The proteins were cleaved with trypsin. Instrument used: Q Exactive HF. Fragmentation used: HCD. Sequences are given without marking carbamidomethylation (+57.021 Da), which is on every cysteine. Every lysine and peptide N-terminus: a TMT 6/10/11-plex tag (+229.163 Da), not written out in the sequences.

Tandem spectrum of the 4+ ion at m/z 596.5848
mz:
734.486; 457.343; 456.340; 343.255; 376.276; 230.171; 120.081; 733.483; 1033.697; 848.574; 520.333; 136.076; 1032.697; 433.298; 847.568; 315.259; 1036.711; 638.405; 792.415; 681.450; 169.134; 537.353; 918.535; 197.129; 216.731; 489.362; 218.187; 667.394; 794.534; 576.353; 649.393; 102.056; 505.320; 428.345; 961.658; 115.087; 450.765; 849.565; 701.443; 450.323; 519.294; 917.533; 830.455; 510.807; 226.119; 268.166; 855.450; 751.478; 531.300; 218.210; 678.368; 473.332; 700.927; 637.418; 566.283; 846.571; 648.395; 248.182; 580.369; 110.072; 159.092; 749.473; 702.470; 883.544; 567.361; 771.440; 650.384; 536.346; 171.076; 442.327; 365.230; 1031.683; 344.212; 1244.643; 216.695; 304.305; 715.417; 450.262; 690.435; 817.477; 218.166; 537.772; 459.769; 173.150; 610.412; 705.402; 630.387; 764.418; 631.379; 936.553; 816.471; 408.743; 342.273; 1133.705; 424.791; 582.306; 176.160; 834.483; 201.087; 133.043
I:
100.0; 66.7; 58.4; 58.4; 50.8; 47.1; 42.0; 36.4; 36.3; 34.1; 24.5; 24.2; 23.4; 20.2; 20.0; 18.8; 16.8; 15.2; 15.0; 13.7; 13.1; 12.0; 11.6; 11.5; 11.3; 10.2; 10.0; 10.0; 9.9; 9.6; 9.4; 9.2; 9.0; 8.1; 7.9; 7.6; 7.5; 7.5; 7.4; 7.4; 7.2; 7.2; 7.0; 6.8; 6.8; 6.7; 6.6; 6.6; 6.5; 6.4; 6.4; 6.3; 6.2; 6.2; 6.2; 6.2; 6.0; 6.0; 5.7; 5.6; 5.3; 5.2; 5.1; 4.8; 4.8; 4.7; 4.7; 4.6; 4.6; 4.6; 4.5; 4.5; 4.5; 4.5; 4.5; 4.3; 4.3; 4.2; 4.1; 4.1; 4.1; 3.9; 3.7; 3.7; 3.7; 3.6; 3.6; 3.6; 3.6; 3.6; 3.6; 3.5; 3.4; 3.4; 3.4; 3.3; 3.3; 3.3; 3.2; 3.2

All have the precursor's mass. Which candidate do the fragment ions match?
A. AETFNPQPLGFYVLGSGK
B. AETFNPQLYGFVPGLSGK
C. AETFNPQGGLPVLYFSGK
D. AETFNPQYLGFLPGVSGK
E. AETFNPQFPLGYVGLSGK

AETFNPQGGLPVLYFSGK, choice C.

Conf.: 99%
Fragment annotation: y1 (376.276), y2 (433.298), y3 (520.333), y4 (667.394), y5 (830.455), b3 (531.300), b4 (678.368), b5 (792.415), b10 (1244.643), y4-H2O (649.393), a5 (764.418), imm(E) (102.056), imm(F) (120.081), imm(Y) (136.076), whole tag (230.171)